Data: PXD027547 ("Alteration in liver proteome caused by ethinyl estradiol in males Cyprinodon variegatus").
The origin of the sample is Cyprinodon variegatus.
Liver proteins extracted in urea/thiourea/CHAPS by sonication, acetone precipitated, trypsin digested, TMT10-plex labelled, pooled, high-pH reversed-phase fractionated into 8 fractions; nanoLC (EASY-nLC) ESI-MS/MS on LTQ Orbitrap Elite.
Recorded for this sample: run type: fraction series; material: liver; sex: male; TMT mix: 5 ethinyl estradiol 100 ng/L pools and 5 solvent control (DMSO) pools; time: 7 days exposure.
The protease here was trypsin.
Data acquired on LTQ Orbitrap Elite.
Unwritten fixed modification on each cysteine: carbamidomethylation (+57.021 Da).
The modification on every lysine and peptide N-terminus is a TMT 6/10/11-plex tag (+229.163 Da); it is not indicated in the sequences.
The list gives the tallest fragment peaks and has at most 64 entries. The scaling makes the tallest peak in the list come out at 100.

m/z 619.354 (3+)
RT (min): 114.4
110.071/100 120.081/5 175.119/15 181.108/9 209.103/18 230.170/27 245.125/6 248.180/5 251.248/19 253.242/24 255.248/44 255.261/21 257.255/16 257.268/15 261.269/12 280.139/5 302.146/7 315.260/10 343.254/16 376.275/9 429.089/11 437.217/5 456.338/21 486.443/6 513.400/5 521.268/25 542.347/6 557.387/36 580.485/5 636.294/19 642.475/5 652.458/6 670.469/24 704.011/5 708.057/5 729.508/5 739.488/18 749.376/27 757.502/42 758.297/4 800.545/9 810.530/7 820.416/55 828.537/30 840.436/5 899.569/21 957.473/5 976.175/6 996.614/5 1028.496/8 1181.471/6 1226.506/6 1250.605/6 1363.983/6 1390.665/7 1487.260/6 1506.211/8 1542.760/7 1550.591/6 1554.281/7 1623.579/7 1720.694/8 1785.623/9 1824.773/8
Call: LLTLSAAHALDTTGSR
Match probability: 99%
Could also be: none found
Mods: only the fixed ones; Cleavages seen: 12 of 15; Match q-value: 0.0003; Observed mass: 1855.040 Da; Residues the ladder does not order: T12-S15
Peak annotations: y1 +R at 175.119, y5 at 521.268, y6 +D at 636.294, y7 +L at 749.376, y8 +A at 820.416, y9 +H at 957.473, b1 +L at 343.254, b2 +L at 456.338, b3 +T at 557.387, b4 +L at 670.469, b5 +S at 757.502, b6 +A at 828.537, b7 +A at 899.569, y2-NH3 at 245.125, y3-NH3 at 302.146, b4-H2O at 652.458, b5-H2O at 739.488, b6-H2O at 810.530, a1 at 315.260, a4 at 642.475, a5 at 729.508, a6 at 800.545, int(AH-CO) at 181.108, int(AH) at 209.103, int(AAH) at 280.139, int(HALD) at 437.217, imm H at 110.071, tag ion at 230.170